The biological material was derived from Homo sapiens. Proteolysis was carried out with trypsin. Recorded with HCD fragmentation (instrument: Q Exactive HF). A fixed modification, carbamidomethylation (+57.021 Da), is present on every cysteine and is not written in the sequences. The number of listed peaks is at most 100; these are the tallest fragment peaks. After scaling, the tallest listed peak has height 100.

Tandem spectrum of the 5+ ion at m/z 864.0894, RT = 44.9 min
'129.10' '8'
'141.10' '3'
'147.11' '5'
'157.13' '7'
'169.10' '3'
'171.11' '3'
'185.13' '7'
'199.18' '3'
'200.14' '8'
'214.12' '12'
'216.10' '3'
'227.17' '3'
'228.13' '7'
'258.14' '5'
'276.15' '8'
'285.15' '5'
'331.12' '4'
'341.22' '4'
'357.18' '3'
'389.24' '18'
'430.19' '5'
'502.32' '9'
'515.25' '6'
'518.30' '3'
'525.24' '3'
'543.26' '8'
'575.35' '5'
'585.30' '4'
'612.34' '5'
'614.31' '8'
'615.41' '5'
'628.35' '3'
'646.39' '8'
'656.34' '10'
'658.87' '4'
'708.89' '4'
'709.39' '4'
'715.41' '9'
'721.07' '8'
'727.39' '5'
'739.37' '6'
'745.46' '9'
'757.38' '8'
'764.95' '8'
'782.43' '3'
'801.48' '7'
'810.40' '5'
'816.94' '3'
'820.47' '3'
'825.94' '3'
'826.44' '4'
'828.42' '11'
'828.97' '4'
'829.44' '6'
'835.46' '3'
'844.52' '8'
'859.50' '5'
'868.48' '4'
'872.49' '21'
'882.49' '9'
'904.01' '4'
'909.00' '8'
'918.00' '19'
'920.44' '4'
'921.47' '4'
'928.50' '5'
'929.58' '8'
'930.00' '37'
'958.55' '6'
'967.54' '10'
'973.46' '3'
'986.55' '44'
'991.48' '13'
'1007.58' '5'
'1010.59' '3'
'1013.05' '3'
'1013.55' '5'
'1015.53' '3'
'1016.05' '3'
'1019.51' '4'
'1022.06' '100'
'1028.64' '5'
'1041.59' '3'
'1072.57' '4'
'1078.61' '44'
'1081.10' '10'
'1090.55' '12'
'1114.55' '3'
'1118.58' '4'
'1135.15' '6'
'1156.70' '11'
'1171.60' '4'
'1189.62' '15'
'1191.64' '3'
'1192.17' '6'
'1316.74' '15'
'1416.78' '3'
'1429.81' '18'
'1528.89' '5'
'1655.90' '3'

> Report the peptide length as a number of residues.
It has 39 residues.

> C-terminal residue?
Lysine, K.

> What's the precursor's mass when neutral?
(m/z − 1.00728) × 5 = 4315.411 Da.

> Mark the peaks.
147.11 y1, 276.15 y2, 389.24 y3, 502.32 y4, 615.41 y5, 801.48 y6, 929.58 y7, 1028.64 y8, 1156.70 y10, 1316.74 y11, 658.87 y11++, 1429.81 y12, 715.41 y12++, 1528.89 y13, 764.95 y13++, 828.97 y14++, 872.49 y15++, 930.00 y16++, 986.55 y17++, 1022.06 y18++, 1078.61 y19++, 1135.15 y20++, 1192.17 y21++, 169.10 b2, 357.18 b4, 656.34 b6, 757.38 b7, 828.42 b8, 991.48 b9, 1090.55 b10, 1189.62 b11, 1416.78 b13, 708.89 b13++, 782.43 b14++, 825.94 b15++, 882.49 b16++, 918.00 b17++, 967.54 b18++, 1081.10 b20++, 129.10 y1-H2O, 258.14 y2-H2O, 820.47 y14-NH3++, 1013.05 y18-H2O++, 1013.55 y18-NH3++, 525.24 b5-H2O, 739.37 b7-H2O, 810.40 b8-H2O, 1171.60 b11-H2O, 816.94 b15-H2O++, 909.00 b17-H2O++, 1016.05 b19-NH3++, 141.10 a2, 228.13 a3, 628.35 a6, 157.13 int LA-CO, 171.11 int AV, 185.13 int LA, 199.18 int LI-CO, 214.12 int VN, 216.10 int SQ, 227.17 int LI, 285.15 int AVN, 331.12 int DSQ, 341.22 int NLI, 430.19 int DSQV, 585.30 int PSTWL, 709.39 b13++ isotope, 826.44 b15++ isotope

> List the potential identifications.
APSTWLTAYVVKVFSLAVNLIAIDSQVLCGAVKWLILEK (confidence 99%)

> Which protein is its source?
Complement C3 (C3, P01024), residues 1073 to 1111.